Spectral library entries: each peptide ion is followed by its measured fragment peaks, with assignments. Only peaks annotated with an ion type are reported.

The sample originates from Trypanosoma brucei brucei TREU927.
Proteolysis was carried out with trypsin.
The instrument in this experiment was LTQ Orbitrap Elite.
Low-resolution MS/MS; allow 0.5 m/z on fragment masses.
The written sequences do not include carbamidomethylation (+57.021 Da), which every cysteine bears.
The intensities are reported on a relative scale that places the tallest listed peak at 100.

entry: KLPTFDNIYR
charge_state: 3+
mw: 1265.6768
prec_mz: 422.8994
peak_list:
- [175.18, 42, "y1"]
- [242.22, 20, "b2"]
- [338.10, 74, "y2"]
- [340.74, 19, "y5 2+"]
- [408.86, 65, "b7 2+"]
- [440.37, 10, "b4"]
- [451.25, 51, "y3"]
- [452.16, 18, "y3 13C"]
- [465.39, 59, "b8 2+"]
- [513.42, 25, "y8 2+"]
- [565.36, 14, "y4"]
- [569.41, 100, "b5-H2O or y9 2+"]
- [587.31, 10, "b5"]
- [816.51, 11, "b7"]
Est. probability: 99%

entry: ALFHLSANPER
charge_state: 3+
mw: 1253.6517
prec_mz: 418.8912
peak_list:
- [157.04, 12, "a2 or y1-H2O"]
- [175.05, 5, "y1"]
- [185.12, 11, "b2"]
- [201.11, 18, "y3 2+"]
- [370.80, 8, "b7 2+"]
- [401.21, 59, "y3"]
- [402.24, 8, "y3 13C"]
- [427.92, 8, "b8 2+"]
- [462.35, 2, "y8 2+"]
- [515.27, 7, "y4"]
- [535.88, 100, "y9 2+"]
- [669.46, 2, "b6"]
- [740.39, 5, "b7"]
- [741.54, 2, "b7 13C"]
- [854.48, 5, "b8"]
Est. probability: 99%